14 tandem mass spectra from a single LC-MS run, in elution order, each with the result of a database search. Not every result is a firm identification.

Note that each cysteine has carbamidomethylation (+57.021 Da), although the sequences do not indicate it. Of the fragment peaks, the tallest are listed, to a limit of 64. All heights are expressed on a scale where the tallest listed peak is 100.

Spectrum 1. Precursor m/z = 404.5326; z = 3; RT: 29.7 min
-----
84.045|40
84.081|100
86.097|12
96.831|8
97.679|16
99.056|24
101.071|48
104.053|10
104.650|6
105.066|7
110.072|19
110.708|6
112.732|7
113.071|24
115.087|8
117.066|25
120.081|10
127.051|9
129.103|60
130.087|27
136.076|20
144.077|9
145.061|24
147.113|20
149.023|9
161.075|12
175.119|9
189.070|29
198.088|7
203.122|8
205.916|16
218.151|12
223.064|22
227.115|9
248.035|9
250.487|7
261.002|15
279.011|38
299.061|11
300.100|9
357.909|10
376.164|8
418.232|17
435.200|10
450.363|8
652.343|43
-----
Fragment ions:
| m/z | ion |
|---|---|
| 84.081 | Imm-K-NH3 |
| 129.103 | y(1)-H2O |
| 101.071 | Imm-Q |
| 652.343 | y(6) |
| 84.045 | Imm-E-H2O |
| 130.087 | y(1)-NH3 |
| 117.066 | a(2) |
| 145.061 | b(2) |
| 147.113 | y(1) |
| 110.072 | Imm-H |
| 418.232 | y(4) |
| 218.151 | y(2) |
| 435.200 | int PHAE |
| 104.053 | Imm-M |
| 127.051 | b(2)-H2O |
Call: GSQGMVPHAEAK [very likely, 90%]
Mods: none; Formula: C50H82N16O17S; Explained intensity: 54%; Species: Leishmania tarentolae; Precursor neutral mass: 1210.576 Da

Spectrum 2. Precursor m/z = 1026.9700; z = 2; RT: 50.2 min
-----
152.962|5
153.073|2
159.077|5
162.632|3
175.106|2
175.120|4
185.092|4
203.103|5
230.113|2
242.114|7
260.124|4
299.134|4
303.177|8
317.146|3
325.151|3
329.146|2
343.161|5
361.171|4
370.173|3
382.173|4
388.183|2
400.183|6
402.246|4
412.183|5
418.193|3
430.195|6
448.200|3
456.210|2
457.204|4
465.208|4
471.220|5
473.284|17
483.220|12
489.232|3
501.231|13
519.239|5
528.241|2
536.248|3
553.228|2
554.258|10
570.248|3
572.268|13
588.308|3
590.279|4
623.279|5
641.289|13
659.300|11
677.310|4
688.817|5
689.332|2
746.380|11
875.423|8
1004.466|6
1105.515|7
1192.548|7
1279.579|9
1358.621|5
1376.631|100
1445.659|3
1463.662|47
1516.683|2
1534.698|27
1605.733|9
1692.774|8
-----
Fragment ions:
| m/z | ion |
|---|---|
| 1376.631 | y(13) |
| 1463.662 | y(14) |
| 1534.698 | y(15) |
| 473.284 | y(4) |
| 572.268 | b(7)-H2O |
| 501.231 | b(6)-H2O |
| 746.380 | y(7) |
| 659.300 | b(8)-H2O |
| 1605.733 | y(16) |
| 1279.579 | y(12) |
| 875.423 | y(8) |
| 1692.774 | y(17) |
| 303.177 | y(2) |
| 242.114 | b(3)-H2O |
| 1192.548 | y(11) |
| 1105.515 | y(10) |
| 1004.466 | y(9) |
| 430.195 | b(5)-H2O |
| 343.161 | b(4)-H2O |
| 1358.621 | y(13)-H2O |
| 203.103 | b(2) |
| 688.817 | y(13)++ |
| 519.239 | b(6) |
| 159.077 | int TG |
| 402.246 | y(3) |
| 677.310 | b(8) |
| 175.120 | y(1) |
| 185.092 | b(2)-H2O |
| 590.279 | b(7) |
| 260.124 | b(3) |
| 361.171 | b(4) |
| 1445.659 | y(14)-H2O |
| 317.146 | int GTSA |
| 588.308 | y(5) |
| 448.200 | b(5) |
| 175.106 | a(2) |
| 1516.683 | y(15)-H2O |
| 230.113 | int SAA |
Call: TTGTSAASPSSTEEGTDAVQR [near certain, 99%]
Mods: none; Formula: C80H133N25O38; Explained intensity: 77%; Species: Leishmania tarentolae; Precursor neutral mass: 2051.925 Da

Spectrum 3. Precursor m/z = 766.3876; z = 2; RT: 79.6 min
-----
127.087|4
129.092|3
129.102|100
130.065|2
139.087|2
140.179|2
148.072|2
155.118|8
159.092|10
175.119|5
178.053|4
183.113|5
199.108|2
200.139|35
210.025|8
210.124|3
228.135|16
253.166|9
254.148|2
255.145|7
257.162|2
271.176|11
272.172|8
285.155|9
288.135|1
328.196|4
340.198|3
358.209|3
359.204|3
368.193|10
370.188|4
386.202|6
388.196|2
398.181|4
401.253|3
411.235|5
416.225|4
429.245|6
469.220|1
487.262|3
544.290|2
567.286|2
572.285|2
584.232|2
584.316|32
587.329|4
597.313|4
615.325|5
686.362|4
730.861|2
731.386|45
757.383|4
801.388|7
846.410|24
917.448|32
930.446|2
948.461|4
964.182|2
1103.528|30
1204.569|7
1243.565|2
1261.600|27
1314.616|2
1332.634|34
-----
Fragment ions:
| m/z | ion |
|---|---|
| 731.386 | y(7) |
| 200.139 | b(2) |
| 1332.634 | y(13) |
| 917.448 | y(9) |
| 584.316 | y(6) |
| 1103.528 | y(10) |
| 1261.600 | y(12) |
| 846.410 | y(8) |
| 271.176 | b(3) |
| 159.092 | Imm-W |
| 253.166 | b(3)-H2O |
| 272.172 | y(2) |
| 1204.569 | y(11) |
| 255.145 | y(2)-NH3 |
| 801.388 | b(8) |
| 429.245 | b(5) |
| 183.113 | b(2)-NH3 |
| 411.235 | b(5)-H2O |
| 175.119 | y(1) |
| 615.325 | b(6) |
| 948.461 | b(9) |
| 328.196 | b(4) |
| 686.362 | b(7) |
| 587.329 | a(6) |
| 597.313 | b(6)-H2O |
| 757.383 | p-H2O++ |
| 416.225 | y(4) |
| 358.209 | int KAGT |
| 401.253 | a(5) |
| 359.204 | y(3) |
| 487.262 | y(5) |
| 1314.616 | y(13)-H2O |
| 1243.565 | b(13)-NH3 |
| 930.446 | b(9)-H2O |
| 257.162 | int KAG |
| 567.286 | y(6)-NH3 |
| 254.148 | b(3)-NH3 |
| 730.861 | y(14)++ |
| 288.135 | int TW |
Call: AKAGTWADFPAGSPR [near certain, 99%]
Mods: none; Formula: C69H102N20O20; Explained intensity: 66%; Species: Leishmania tarentolae; Precursor neutral mass: 1530.761 Da

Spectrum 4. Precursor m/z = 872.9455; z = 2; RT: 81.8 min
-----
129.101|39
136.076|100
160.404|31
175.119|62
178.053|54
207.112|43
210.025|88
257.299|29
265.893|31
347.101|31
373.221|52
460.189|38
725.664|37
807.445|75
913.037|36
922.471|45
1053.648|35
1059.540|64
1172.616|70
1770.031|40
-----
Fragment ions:
| m/z | ion |
|---|---|
| 807.445 | y(7) |
| 1172.616 | y(10) |
| 1059.540 | y(9) |
| 175.119 | y(1) |
| 373.221 | y(3) |
| 922.471 | y(8) |
| 460.189 | b(4) |
| 347.101 | int CDA |
Call: ICDALLHDSPLHPTR [near certain, 99%]
Mods: only the fixed ones; Formula: C75H121N23O23S; Explained intensity: 44%; Species: Leishmania tarentolae; Precursor neutral mass: 1743.876 Da

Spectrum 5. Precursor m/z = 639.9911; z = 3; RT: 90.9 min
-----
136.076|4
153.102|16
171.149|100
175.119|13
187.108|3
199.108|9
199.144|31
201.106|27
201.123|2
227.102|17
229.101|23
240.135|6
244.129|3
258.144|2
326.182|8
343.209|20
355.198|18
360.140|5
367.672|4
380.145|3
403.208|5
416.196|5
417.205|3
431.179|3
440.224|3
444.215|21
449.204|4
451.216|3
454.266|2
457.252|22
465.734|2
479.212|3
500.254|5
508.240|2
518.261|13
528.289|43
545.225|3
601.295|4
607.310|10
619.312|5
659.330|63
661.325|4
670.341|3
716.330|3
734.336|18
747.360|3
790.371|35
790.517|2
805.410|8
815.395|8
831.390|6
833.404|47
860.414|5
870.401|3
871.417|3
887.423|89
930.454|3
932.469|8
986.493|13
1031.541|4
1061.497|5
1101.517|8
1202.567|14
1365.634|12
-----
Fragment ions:
| m/z | ion |
|---|---|
| 171.149 | a(2) |
| 887.423 | y(8) |
| 659.330 | y(6) |
| 528.289 | y(5) |
| 790.371 | y(7) |
| 199.144 | b(2) |
| 201.106 | int PM-CO |
| 229.101 | int PM |
| 457.252 | y(4) |
| 444.215 | y(8)++ |
| 343.209 | y(3) |
| 734.336 | int PEKYTD |
| 355.198 | int PEK |
| 227.102 | int PE |
| 1202.567 | y(11) |
| 175.119 | y(1) |
| 518.261 | int PEKY |
| 986.493 | y(9) |
| 1365.634 | y(12) |
| 199.108 | int PE-CO |
| 326.182 | y(3)-NH3 |
| 932.469 | b(8) |
| 1101.517 | y(10) |
| 240.135 | int EK-H2O |
| 619.312 | int PEKYT |
| 860.414 | y(15)++ |
| 360.140 | int PMM |
| 1031.541 | b(9) |
| 136.076 | Imm-Y |
| 479.212 | int YTDV |
| 747.360 | y(13)++ |
| 440.224 | y(4)-NH3 |
| 545.225 | int PMMAN |
| 870.401 | y(8)-NH3 |
| 431.179 | int PMMA |
| 380.145 | int YTD |
| 508.240 | int KYTD |
| 454.266 | int VPEK |
| 258.144 | int EK |
Call: VVPEKYTDVPMMANPAR [near certain, 99%]
Mods: none; Formula: C84H136N22O25S2; Explained intensity: 81%; Species: Leishmania tarentolae; Precursor neutral mass: 1916.951 Da

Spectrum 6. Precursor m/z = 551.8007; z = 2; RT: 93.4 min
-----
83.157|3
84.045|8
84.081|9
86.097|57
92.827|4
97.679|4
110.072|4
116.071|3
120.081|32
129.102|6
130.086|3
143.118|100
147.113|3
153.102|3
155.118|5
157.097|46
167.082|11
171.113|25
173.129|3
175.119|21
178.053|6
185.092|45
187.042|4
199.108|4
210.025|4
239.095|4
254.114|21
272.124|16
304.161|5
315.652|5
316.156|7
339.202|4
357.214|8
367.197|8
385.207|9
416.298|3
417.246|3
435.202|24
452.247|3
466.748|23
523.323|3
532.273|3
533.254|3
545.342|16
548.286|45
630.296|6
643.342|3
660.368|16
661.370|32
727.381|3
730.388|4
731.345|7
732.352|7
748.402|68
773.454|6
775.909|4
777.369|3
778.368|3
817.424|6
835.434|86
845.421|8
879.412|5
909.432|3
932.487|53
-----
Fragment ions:
| m/z | ion |
|---|---|
| 143.118 | a(2) |
| 835.434 | y(7) |
| 748.402 | y(6) |
| 86.097 | Imm-L/I |
| 932.487 | y(8) |
| 157.097 | int PS-CO |
| 185.092 | int PS |
| 548.286 | y(4) |
| 661.370 | y(5) |
| 171.113 | b(2) |
| 435.202 | y(3) |
| 466.748 | y(8)++ |
| 254.114 | int PSS-H2O |
| 175.119 | y(1) |
| 272.124 | int PSS |
| 167.082 | int PS-H2O |
| 385.207 | int IPSS |
| 84.045 | Imm-E-H2O |
| 817.424 | y(7)-H2O |
| 304.161 | y(2) |
| 730.388 | y(6)-H2O |
| 153.102 | b(2)-H2O |
Call: GIPSSIIMER [near certain, 99%]
Mods: none; Formula: C47H83N13O15S; Explained intensity: 75%; Species: Leishmania tarentolae; Precursor neutral mass: 1101.587 Da

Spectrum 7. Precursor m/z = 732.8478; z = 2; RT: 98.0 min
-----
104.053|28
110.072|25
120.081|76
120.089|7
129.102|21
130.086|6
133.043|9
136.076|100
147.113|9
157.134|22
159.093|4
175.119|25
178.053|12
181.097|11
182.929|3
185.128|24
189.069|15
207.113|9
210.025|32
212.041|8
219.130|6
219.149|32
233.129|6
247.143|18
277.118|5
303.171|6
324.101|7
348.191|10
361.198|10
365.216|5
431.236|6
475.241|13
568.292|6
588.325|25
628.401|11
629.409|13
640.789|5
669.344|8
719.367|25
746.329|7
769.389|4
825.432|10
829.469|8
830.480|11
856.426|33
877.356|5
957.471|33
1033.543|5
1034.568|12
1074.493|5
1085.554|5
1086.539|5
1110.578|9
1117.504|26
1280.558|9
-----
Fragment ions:
| m/z | ion |
|---|---|
| 136.076 | Imm-Y |
| 856.426 | y(6) |
| 957.471 | y(7) |
| 104.053 | Imm-M |
| 1117.504 | y(8) |
| 719.367 | y(5) |
| 110.072 | Imm-H |
| 175.119 | y(1) |
| 588.325 | y(4) |
| 185.128 | b(2) |
| 157.134 | a(2) |
| 475.241 | y(3) |
| 348.191 | b(3) |
| 361.198 | y(2) |
| 133.043 | Imm-C(cam) |
| 1280.558 | y(9) |
| 746.329 | b(6) |
| 324.101 | int YC |
| 640.789 | y(9)++ |
| 159.093 | Imm-W |
Call: LAYCTHMLNWR [near certain, 99%]
Mods: only the fixed ones; Formula: C65H97N19O16S2; Explained intensity: 52%; Species: Leishmania tarentolae; Precursor neutral mass: 1463.681 Da

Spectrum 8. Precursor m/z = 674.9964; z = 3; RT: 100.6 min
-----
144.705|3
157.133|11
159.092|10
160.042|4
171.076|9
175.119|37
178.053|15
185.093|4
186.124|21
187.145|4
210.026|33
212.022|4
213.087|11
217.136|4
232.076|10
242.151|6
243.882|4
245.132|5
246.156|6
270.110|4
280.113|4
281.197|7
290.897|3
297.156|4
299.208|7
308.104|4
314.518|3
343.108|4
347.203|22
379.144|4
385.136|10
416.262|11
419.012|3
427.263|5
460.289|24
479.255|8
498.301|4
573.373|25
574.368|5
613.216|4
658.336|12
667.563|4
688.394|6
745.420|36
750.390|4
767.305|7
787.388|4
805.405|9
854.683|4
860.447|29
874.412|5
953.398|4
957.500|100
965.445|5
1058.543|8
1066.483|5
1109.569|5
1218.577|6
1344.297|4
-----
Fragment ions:
| m/z | ion |
|---|---|
| 957.500 | y(9) |
| 175.119 | y(1) |
| 745.420 | y(7) |
| 860.447 | y(8) |
| 573.373 | y(5) |
| 460.289 | y(4) |
| 347.203 | y(3) |
| 186.124 | b(2) |
| 658.336 | b(6) |
| 213.087 | int PD |
| 232.076 | int AC |
| 385.136 | int PDGD |
| 805.405 | b(7) |
| 1058.543 | y(10) |
| 479.255 | y(9)++ |
| 299.208 | b(3) |
| 281.197 | b(3)-H2O |
| 1218.577 | y(11) |
| 242.151 | int IQ |
| 246.156 | y(2) |
| 688.394 | y(6) |
| 427.263 | b(4) |
| 1066.483 | b(9) |
| 379.144 | int ACF |
| 308.104 | int CF |
| 498.301 | b(5) |
| 270.110 | int PDG |
| 280.113 | int CF-CO |
| 185.093 | int PD-CO |
| 787.388 | b(7)-H2O |
Call: GKIQACFCTPDGDLITAR [near certain, 99%]
Mods: only the fixed ones; Formula: C85H139N25O28S2; Explained intensity: 70%; Species: Leishmania tarentolae; Precursor neutral mass: 2021.967 Da

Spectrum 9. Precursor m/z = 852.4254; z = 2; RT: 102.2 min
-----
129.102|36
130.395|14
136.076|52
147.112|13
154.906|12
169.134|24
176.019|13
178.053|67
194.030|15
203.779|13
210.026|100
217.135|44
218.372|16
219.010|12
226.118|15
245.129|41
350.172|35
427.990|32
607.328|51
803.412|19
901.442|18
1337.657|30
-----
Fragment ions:
| m/z | ion |
|---|---|
| 136.076 | Imm-Y |
| 607.328 | y(10)++ |
| 217.135 | a(2) |
| 245.129 | b(2) |
| 350.172 | y(3) |
| 1337.657 | b(11)-NH3 |
| 803.412 | b(6) |
| 901.442 | y(8) |
Call: LMMDRRPPPPYPFS [very likely, 90%]
Mods: none; Formula: C78H118N20O19S2; Explained intensity: 43%; Species: Leishmania tarentolae; Precursor neutral mass: 1702.836 Da

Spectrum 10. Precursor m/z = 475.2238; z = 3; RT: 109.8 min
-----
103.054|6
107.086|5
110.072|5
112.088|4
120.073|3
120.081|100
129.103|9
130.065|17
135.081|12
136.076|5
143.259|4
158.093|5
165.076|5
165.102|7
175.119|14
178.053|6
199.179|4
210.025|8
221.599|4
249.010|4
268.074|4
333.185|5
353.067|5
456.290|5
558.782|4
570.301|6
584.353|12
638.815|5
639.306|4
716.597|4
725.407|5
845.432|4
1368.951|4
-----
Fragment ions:
| m/z | ion |
|---|---|
| 120.081 | Imm-F |
| 175.119 | y(1) |
| 570.301 | y(4) |
| 158.093 | y(1)-NH3 |
| 845.432 | y(6) |
| 558.782 | y(8)++ |
| 112.088 | Imm-R-NH3 |
Call: FCDRFQTFFR [very likely, 90%]
Mods: only the fixed ones; Formula: C66H90N18O16S; Explained intensity: 46%; Species: Leishmania tarentolae; Precursor neutral mass: 1422.650 Da

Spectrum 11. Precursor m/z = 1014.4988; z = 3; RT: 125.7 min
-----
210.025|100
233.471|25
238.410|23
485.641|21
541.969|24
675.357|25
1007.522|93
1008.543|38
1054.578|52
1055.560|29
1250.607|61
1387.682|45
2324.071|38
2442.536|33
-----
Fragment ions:
| m/z | ion |
|---|---|
| 1007.522 | y(10) |
| 1250.607 | y(13) |
| 1054.578 | b(8) |
| 1387.682 | y(14) |
Call: NILRENKWPAWMDHGADGTGYGIGLNR [toss-up, 60%] / another sequence or form [toss-up, 40%]
Precursor neutral mass: 3040.475 Da

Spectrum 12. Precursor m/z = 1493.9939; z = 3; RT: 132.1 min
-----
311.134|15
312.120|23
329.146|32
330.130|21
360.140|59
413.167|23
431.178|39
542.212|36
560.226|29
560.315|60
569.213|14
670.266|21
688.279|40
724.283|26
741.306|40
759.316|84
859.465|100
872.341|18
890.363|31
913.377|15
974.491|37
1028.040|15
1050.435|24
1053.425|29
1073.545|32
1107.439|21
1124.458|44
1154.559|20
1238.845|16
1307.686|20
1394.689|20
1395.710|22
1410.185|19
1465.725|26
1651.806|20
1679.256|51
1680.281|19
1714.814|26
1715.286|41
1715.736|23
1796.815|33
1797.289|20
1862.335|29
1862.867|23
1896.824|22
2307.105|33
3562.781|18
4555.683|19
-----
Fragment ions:
| m/z | ion |
|---|---|
| 859.465 | y(8) |
| 759.316 | b(7) |
| 560.315 | y(5) |
| 360.140 | b(3) |
| 1124.458 | b(10) |
| 688.279 | b(6) |
| 741.306 | b(7)-H2O |
| 431.178 | b(4) |
| 974.491 | y(9) |
| 542.212 | b(5)-H2O |
| 2307.105 | y(21) |
| 329.146 | int AEQ |
| 1073.545 | y(10) |
| 890.363 | b(8) |
| 1053.425 | b(9) |
| 560.226 | b(5) |
| 1465.725 | y(14) |
| 312.120 | int EEA-H2O |
| 413.167 | b(4)-H2O |
| 1896.824 | y(33)++ |
| 1107.439 | b(10)-NH3 |
| 330.130 | int EEA |
| 670.266 | b(6)-H2O |
| 1651.806 | y(16) |
| 1394.689 | y(13) |
| 872.341 | b(8)-H2O |
| 311.134 | int AEQ-H2O |
Call: TEEAEQAMYAPYYDNPYHPWKDEGEASYAVDAVEGTVQR [very likely, 90%]
Mods: none; Formula: C198H279N49O69S; Explained intensity: 66%; Species: Leishmania tarentolae; Precursor neutral mass: 4478.960 Da

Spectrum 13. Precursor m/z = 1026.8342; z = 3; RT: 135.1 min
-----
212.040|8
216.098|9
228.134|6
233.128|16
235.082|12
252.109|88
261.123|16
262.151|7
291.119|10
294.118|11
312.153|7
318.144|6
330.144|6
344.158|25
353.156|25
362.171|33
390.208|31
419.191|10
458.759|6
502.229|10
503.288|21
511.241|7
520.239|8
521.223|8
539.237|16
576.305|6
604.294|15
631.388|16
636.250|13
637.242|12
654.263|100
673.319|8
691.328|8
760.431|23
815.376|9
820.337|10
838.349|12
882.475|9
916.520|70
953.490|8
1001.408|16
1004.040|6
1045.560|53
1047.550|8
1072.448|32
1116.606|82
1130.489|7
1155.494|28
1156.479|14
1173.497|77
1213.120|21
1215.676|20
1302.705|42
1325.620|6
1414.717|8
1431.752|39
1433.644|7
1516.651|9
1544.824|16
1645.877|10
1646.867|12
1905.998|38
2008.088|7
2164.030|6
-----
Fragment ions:
| m/z | ion |
|---|---|
| 654.263 | b(5) |
| 252.109 | b(2) |
| 1116.606 | y(11) |
| 1173.497 | b(10) |
| 916.520 | y(9) |
| 1045.560 | y(10) |
| 1302.705 | y(13) |
| 1431.752 | y(14) |
| 1905.998 | y(18) |
| 362.171 | int TPY |
| 1072.448 | b(9) |
| 390.208 | y(4) |
| 1155.494 | b(10)-H2O |
| 353.156 | b(3) |
| 344.158 | int TPY-H2O |
| 760.431 | y(7) |
| 503.288 | y(5) |
| 1213.120 | y(23)++ |
| 1215.676 | y(12) |
| 1544.824 | y(15) |
| 233.128 | int PY-CO |
| 539.237 | b(4) |
| 631.388 | y(6) |
| 261.123 | int PY |
| 1001.408 | b(8) |
| 604.294 | int PYTLE |
| 1156.479 | b(10)-NH3 |
| 636.250 | b(5)-H2O |
| 1646.867 | y(16) M+1 |
| 235.082 | b(2)-NH3 |
| 838.349 | b(7) |
| 637.242 | b(5)-NH3 |
| 1645.877 | y(16) |
| 419.191 | int PSYA |
| 820.337 | b(7)-H2O |
| 216.098 | int NT |
| 1516.651 | b(13)-H2O |
| 815.376 | b(14)-H2O++ |
| 520.239 | int PSYAT |
| 953.490 | y(18)++ |
| 1414.717 | y(14)-NH3 |
| 691.328 | int PYTLES |
| 521.223 | b(4)-H2O |
| 511.241 | a(4) |
| 262.151 | y(2) |
| 458.759 | y(9)++ |
Call: HNTWDPSYATPYTLESVAEGVEKLGASR [near certain, 99%]
Mods: none; Formula: C136H204N36O46; Explained intensity: 89%; Species: Leishmania tarentolae; Precursor neutral mass: 3077.481 Da

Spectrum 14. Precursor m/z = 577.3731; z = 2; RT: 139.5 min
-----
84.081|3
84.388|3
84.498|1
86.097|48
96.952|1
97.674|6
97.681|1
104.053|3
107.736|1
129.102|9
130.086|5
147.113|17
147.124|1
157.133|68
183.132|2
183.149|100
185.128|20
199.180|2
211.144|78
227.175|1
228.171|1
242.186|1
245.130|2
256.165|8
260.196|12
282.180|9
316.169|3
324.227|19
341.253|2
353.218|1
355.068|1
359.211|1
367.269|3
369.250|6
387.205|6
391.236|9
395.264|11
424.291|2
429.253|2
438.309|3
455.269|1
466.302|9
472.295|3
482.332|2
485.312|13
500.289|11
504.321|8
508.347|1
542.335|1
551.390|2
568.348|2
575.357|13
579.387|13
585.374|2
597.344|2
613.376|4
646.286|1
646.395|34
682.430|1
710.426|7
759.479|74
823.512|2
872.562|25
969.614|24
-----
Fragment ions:
| m/z | ion |
|---|---|
| 183.149 | int LP-CO |
| 211.144 | int LP |
| 759.479 | y(7) |
| 157.133 | a(2) |
| 86.097 | Imm-L/I |
| 646.395 | y(6) |
| 872.562 | y(8) |
| 969.614 | y(9) |
| 185.128 | b(2) |
| 324.227 | int LPL |
| 147.113 | y(1) |
| 575.357 | y(5) |
| 485.312 | y(9)++ |
| 579.387 | b(6) |
| 260.196 | y(2) |
| 395.264 | b(4) |
| 391.236 | y(3) |
| 466.302 | int PLLAA |
| 129.102 | y(1)-H2O |
| 282.180 | b(3) |
| 504.321 | y(4) |
| 256.165 | int LAA |
| 387.205 | int AALM |
| 369.250 | int LLAA |
| 130.086 | y(1)-NH3 |
| 104.053 | Imm-M |
| 84.081 | Imm-K-NH3 |
| 367.269 | a(4) |
| 316.169 | int ALM |
| 199.180 | int LL-CO |
| 551.390 | a(6) |
| 245.130 | int LM |
| 429.253 | int ALML |
| 242.186 | y(2)-H2O |
| 508.347 | b(5) |
| 227.175 | int LL |
Call: ALPLLAALMLK [near certain, 99%]
Mods: none; Formula: C55H100N12O12S; Explained intensity: 91%; Species: Leishmania tarentolae; Precursor neutral mass: 1152.732 Da

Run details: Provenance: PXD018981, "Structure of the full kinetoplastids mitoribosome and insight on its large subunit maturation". The study's record names Leishmania tarentolae and Trypanosoma cruzi cruzi. The proteins had been digested by trypsin. Instrument and fragmentation method: Q Exactive, HCD.